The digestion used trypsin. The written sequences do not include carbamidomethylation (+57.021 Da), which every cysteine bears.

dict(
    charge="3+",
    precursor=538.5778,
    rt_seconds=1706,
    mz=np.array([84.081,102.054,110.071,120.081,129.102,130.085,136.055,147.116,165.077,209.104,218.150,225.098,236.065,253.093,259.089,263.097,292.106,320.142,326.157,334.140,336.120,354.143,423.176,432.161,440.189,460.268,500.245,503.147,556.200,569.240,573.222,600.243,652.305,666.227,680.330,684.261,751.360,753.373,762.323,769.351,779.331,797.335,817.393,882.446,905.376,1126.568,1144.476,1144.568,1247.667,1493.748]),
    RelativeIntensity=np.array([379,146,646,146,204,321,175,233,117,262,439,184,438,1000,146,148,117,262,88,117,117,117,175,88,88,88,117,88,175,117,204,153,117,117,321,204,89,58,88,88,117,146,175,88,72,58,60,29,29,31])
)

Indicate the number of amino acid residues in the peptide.
14 residues.

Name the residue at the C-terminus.
Lysine, symbol K.

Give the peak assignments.
* 147.116 = y1 +K
* 218.150 = y2 +A
* 680.330 = y6
* 817.393 = y7 +H
* 500.245 = y13 3+
* 253.093 = b2 +DH
* 354.143 = b3 +T
* 556.200 = b5 +SD
* 684.261 = b6 +Q
* 797.335 = b7 +L
* 129.102 = y1-H2O
* 130.085 = y1-NH3
* 779.331 = b7-H2O
* 225.098 = a2
* 769.351 = a7
* 209.104 = int HA
* 334.140 = int FDA
* 84.081 = immonium K-NH3
* 102.054 = immonium E
* 110.071 = immonium H
* 120.081 = immonium F

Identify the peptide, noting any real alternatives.
DHTSDQLHAEFDAK
Probability: 99%